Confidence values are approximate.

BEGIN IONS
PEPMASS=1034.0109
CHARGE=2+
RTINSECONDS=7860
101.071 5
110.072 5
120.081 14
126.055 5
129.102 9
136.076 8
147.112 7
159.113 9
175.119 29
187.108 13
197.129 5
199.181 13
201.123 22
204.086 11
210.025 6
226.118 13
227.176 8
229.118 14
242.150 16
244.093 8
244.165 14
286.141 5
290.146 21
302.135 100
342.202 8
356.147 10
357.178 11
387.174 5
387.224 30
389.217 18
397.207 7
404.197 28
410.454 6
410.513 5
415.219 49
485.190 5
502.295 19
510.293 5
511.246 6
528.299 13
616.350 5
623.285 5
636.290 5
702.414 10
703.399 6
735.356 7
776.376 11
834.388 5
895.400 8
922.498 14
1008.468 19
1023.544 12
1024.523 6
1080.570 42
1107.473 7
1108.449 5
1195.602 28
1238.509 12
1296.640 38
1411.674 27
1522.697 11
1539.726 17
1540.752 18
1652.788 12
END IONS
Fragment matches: 175.119 is y1, 290.146 is y2, 389.217 is y3, 502.295 is y4, 702.414 is y6, 922.498 is y8, 1023.544 is y9, 1080.570 is y10, 1195.602 is y11, 1296.640 is y12, 1411.674 is y13, 1539.726 is y14, 1652.788 is y15, 187.108 is b2, 302.135 is b3, 415.219 is b4, 528.299 is b5, 1522.697 is y14-NH3, 397.207 is b4-H2O, 510.293 is b5-H2O, 159.113 is a2, 387.224 is a4, 199.181 is int IL-CO, 201.123 is int SI, 227.176 is int IL, 229.118 is int DI, 242.150 is int LQ, 244.093 is int QD, 342.202 is int DIL, 357.178 is int LQD, 101.071 is imm(Q), 136.076 is imm(Y)
ID: SVDILQDTN[Deamidated]GTGYSILVDR
Reliability: 99%
Close rivals: -
Modified residues: deamidation on N9 | Chemical formula: C88H143N23O34 | Protein: Probable imidazolonepropionase (DPMN_004275, A0A9D4MRG9) | Protein positions: 33-51 | Measured neutral mass: 2066.007 Da | Stretches of unproven order: S1-V2, G12-Y13, S14-I15

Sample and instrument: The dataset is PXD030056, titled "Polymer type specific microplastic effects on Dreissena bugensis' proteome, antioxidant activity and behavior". Derived from Dreissena rostriformis bugensis. Sample conditions: material: digestive gland. Digest: trypsin. The instrument in this experiment was Q Exactive HF-X.